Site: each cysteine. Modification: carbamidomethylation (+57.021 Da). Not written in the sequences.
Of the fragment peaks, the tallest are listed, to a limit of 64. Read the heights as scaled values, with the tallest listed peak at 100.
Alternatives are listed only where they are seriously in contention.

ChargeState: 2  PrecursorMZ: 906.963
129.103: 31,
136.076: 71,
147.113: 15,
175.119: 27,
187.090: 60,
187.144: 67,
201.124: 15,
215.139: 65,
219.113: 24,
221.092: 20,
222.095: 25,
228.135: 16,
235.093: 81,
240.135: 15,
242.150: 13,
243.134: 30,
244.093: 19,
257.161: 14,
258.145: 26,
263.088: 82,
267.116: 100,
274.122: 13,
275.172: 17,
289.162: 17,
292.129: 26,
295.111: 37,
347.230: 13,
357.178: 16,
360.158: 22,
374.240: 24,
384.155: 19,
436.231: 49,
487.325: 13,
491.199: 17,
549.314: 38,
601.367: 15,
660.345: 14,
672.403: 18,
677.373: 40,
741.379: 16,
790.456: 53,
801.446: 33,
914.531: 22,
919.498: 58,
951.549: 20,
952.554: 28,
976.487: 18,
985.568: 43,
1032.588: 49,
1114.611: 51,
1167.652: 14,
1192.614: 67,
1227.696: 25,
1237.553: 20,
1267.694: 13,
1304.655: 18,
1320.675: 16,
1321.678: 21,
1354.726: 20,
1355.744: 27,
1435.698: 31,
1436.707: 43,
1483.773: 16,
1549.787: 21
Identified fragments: y1-H2O 129.103 | imm. Y 136.076 | y1 147.113 | int(GAL) 242.150 | y2-H2O 257.161 | y2-NH3 258.145 | a2 267.116 | y2 275.172 | int(YGA) 292.129 | b2 295.111 | y3 374.240 | int(YYG) 384.155 | y4 487.325 | y5 601.367 | y6 672.403 | y7 801.446 | y8 914.531 | y9 985.568 | y10 1114.611 | y11 1227.696 | y13 1355.744
Peptide: MYYGALEAIEANLVQK (prob. 0.99)
Mods: none
Chemical formula: C82H129N19O25S
Calculated mass: 1811.9128 Da
Bond coverage: 13 of 15
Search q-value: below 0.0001
Observed mass: 1811.911 Da
Order not shown by the fragments: M1-Y2, G4-A5
Probable second peptide in the scan: MMLDQCLELQLFNR (2+, m/z 905.94): y1 175.119 | b2 263.088 | y2 289.162 | y3 436.231 | b4 491.199 | y4 549.314 | y5 677.373 | y6 790.456 | y7 919.498 | y8 1032.588 | y9 1192.614 | y10 1320.675 | y11 1435.698

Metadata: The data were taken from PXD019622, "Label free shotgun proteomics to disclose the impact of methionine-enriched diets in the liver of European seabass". This sample is of Dicentrarchus labrax origin. Experimental condition: material: liver; time: 85 days of feeding. The enzyme used for digestion was trypsin. Measurements were performed with Q Exactive as the instrument.